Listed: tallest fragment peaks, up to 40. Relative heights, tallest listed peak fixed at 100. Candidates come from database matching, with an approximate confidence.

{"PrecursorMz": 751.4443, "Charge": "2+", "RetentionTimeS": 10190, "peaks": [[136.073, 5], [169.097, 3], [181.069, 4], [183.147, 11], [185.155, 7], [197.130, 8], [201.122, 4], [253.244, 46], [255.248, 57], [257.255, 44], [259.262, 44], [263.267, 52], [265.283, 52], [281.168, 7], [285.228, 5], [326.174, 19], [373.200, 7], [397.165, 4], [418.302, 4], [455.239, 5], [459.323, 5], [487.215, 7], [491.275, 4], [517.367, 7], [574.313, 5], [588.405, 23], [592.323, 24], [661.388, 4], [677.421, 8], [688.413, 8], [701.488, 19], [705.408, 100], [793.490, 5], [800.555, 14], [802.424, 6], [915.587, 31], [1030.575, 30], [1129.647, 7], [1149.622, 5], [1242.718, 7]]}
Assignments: 491.275 [b2 +[TMTpro]-GE]; 592.323 [b3 +T]; 705.408 [b4 +I]; 1030.575 [b7 +PLD]; 1129.647 [b8 +V]; 1242.718 [b9 +L]; 574.313 [b3-H2O]
Candidate sequences:
#1 [TMTpro]-GETIPLDVLQI - confident, 98%
PTMs: a TMTpro tag on the N-terminus
Formula: C62[13C]7H117N13[15N]2O21
Share of listed intensity explained: 25%
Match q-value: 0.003
Protein: Acylglycerol kinase, mitochondrial (Agk, G3HGK7)
Location: 185-195
Neutral mass: 1500.874 Da
Cleavage: one end was not made by the enzyme
Order taken from the database: G1-E2, P5-D7, Q10-I11

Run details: Sample organism: Cricetulus griseus. Sample conditions: run type: fraction series; strain: CHO-K1 GS; material: cells; extract: tryptic peptides, high pH reversed-phase fraction; fraction: fraction 2. Digestion of the proteins employed trypsin. MS/MS acquired on timsTOF Pro.